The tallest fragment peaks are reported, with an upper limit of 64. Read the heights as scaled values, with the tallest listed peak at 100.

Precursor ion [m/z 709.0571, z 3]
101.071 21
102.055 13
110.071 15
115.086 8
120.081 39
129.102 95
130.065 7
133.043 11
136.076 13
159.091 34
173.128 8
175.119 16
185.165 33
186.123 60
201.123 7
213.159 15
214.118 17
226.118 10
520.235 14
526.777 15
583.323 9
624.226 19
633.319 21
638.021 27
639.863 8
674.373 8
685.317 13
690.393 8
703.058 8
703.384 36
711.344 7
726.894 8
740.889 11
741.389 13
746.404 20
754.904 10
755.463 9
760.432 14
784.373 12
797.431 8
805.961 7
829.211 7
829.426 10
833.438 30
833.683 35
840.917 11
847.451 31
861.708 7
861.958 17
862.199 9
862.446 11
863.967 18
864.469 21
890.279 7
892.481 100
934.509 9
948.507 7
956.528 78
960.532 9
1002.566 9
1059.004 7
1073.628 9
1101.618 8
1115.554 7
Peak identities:
y1	175.119
y4	520.235
y5	633.319
y6	746.404
y7	847.451
y8	960.532
y9	1073.628
y15^2	863.967
y16^2	892.481
y17^2	956.528
y17^3	638.021
b2	214.118
b10^2	526.777
b11^2	583.323
b12^2	639.863
a2	186.123
parent-18^3	703.058
parent-17^3	703.384
E immonium	102.055
y15^2+i	864.469
Best match: NVKGPVREGDILTLLESER (confidence 0.99)
Modified residues: none | Monoisotopic mass: 2124.1539 Da | Error: -2.1 ppm | Bond coverage: 10 of 18 | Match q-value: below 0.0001 | Measured neutral mass: 2124.149 Da | Order taken from the database: N1-V2, P5-D10, E16-E18

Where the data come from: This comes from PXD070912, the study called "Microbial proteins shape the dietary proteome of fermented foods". Sample details: material: tempeh; extract: SDS lysate, S-Trap tryptic peptides. Protease: trypsin. For these measurements the instrument was Orbitrap Exploris 480 and fragmentation was done by HCD.